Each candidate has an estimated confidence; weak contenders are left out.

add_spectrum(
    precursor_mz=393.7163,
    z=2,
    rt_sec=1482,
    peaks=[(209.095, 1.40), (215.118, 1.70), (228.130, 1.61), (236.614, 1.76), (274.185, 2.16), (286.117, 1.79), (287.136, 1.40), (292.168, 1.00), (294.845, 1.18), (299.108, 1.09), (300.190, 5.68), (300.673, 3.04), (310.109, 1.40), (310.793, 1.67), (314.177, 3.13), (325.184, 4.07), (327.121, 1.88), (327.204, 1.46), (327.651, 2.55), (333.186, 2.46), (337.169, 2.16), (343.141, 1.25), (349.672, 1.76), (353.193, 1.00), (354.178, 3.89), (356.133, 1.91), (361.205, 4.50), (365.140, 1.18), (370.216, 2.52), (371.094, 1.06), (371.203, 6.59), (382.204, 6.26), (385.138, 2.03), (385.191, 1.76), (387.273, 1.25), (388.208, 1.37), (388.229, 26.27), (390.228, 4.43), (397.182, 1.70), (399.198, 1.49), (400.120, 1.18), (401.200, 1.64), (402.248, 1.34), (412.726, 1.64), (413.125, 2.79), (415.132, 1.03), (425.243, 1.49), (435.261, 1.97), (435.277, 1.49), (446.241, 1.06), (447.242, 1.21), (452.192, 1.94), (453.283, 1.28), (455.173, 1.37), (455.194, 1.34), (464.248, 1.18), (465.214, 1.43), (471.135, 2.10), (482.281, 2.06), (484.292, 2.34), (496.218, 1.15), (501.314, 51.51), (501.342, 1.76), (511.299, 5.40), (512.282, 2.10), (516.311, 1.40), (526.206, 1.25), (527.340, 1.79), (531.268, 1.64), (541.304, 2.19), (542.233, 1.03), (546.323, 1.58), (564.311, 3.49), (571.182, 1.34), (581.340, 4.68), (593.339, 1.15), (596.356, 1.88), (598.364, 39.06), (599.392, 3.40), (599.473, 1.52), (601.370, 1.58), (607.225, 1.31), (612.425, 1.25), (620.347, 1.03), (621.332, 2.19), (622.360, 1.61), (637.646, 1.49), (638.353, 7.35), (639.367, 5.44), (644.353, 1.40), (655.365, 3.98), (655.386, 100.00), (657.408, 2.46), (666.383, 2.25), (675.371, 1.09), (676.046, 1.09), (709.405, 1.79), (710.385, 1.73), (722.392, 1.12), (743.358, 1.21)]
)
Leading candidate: MGPLNVR (firm, 98%)
Modified residues: none
Molecular formula: C33H59N11O9S
Intensity explained: 62%
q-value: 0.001
Neutral mass: 785.418 Da
Termini: one end was not made by the enzyme
Order not shown by the fragments: V6-R7
Peak labels: y2 (274.185), b3 (286.117), int. PLN (325.184), int. LNV (327.204), y3-H2O (370.216), y3-NH3 (371.203), int. GPLN (382.204), y3 (388.229), b4 (399.198), y4-NH3 (484.292), b5-NH3 (496.218), y4 (501.314), y5-NH3 (581.340), y5 (598.364), y6-NH3 (638.353), y6 (655.386)

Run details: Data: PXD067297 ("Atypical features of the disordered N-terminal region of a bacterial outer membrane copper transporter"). This sample is of Caulobacter vibrioides NA1000 origin. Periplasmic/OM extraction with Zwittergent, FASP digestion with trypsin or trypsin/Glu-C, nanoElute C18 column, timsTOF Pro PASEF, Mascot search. Peptides were generated by digestion with trypsin. Data acquired on timsTOF Pro.